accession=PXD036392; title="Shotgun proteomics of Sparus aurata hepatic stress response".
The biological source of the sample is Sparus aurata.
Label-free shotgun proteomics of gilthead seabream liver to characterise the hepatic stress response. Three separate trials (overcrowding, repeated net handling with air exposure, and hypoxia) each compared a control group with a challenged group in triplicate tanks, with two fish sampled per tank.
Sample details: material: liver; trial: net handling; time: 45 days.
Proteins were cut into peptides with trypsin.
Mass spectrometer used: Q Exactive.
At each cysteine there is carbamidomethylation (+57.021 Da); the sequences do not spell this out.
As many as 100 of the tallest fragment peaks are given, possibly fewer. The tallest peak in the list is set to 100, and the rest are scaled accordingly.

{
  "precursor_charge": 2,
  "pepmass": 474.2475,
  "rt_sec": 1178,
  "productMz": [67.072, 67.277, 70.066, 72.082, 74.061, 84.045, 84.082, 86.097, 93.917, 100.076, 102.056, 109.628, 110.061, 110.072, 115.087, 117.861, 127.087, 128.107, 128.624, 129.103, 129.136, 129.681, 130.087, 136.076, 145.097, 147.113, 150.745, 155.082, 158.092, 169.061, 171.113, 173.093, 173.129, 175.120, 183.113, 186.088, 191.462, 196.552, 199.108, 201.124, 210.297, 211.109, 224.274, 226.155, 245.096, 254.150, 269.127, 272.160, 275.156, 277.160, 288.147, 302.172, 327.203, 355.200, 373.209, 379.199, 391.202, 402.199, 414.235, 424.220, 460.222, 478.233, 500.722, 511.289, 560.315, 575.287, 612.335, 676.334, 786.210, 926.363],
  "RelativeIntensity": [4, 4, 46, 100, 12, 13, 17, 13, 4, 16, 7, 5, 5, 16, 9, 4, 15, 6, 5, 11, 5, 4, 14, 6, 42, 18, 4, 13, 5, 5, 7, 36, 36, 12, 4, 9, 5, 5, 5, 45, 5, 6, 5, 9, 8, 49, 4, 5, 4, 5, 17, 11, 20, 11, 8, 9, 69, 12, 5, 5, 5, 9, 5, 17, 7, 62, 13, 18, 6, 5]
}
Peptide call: ATVTPSPM[+15.9949]K
Est. probability: 0.99
Modifications: oxidation on M8
Formula: C40H70N10O14S
Precursor error: +1.1 ppm
Explained intensity: 74%
Bonds covered: 6 of 8
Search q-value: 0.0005
Protein: Nuclear casein kinase and cyclin-dependent kinase substrate 1a (NUCKS1, A0A671VQ58)
Protein's organism: Sparus aurata
Precursor neutral mass: 946.480 Da
Order not shown by the fragments: A1-T2, P7-M8
Peaks accounted for: 72.08: Imm-V; 391.20: y3; 575.29: y5; 254.15: b3-H2O; 70.07: Imm-P; 201.12: internal TV; 145.10: a2; 173.13: internal TV-CO; 173.09: b2; 327.20: y3-CH4SO; 147.11: y1; 676.33: y6; 511.29: y5-CH4SO; 288.15: y5 2+; 84.08: Imm-K-NH3; 130.09: y1-NH3; 612.34: y6-CH4SO; 155.08: b2-H2O; 74.06: Imm-T; 355.20: b4-H2O; 302.17: internal TVT; 129.10: y1-H2O; 379.20: y7-H2O 2+; 478.23: y4; 245.10: internal PM[+15.9949]; 373.21: b4; 171.11: internal TP-CO; 414.24: y4-CH4SO; 272.16: b3; 199.11: internal TP; 460.22: y4-H2O; 183.11: internal TV-H2O